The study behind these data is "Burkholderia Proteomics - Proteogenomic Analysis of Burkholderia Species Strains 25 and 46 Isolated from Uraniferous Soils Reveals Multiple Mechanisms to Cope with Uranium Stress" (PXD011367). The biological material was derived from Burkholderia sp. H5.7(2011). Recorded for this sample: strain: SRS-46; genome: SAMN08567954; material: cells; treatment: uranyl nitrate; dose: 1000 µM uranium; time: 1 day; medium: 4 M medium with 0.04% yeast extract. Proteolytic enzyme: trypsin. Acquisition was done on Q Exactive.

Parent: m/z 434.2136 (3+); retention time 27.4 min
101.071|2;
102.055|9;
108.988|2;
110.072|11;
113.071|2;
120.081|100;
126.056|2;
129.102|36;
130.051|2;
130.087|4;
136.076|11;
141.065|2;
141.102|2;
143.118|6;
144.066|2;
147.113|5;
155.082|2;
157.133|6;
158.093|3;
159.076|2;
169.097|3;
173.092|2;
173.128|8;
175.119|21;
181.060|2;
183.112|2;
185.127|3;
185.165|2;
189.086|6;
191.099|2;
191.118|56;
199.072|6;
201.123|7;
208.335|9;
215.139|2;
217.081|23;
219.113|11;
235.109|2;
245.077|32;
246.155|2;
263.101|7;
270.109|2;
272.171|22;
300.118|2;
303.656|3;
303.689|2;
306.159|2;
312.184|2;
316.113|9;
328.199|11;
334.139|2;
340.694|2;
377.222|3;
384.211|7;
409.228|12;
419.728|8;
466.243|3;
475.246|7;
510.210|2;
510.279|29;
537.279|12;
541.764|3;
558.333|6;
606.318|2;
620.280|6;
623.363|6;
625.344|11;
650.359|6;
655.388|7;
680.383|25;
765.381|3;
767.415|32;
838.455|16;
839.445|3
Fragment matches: 102.055 (imm(E)) | 110.072 (imm(H)) | 120.081 (imm(F)) | 141.065 (AS-H2O internal) | 158.093 (y1-NH3) | 159.076 (AS internal) | 175.119 (y1) | 191.118 (a2) | 215.139 (IT internal) | 217.081 (DE-CO internal) | 219.113 (b2) | 235.109 (FD-CO internal) | 245.077 (DE internal) | 263.101 (FD internal) | 272.171 (y2) | 312.184 (y5++) | 316.113 (DEA internal) | 334.139 (b3) | 340.694 (y6++) | 384.211 (y7++) | 409.228 (y3) | 419.728 (y8++) | 475.246 (y9-H2O++) | 510.279 (y4) | 541.764 (y10++) | 623.363 (y5) | 680.383 (y6) | 767.415 (y7) | 838.455 (y8)
Proposed sequence: AFDEASGITHPR
Conf.: firm
Modifications: none
Elemental formula: C56H85N17O19
Calculated mass: 1299.6208 Da
Precursor mass error: -1.4 ppm
Cleavages seen: 10 of 11
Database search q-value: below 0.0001
Observed mass: 1299.619 Da
Stretches of unproven order: A1-F2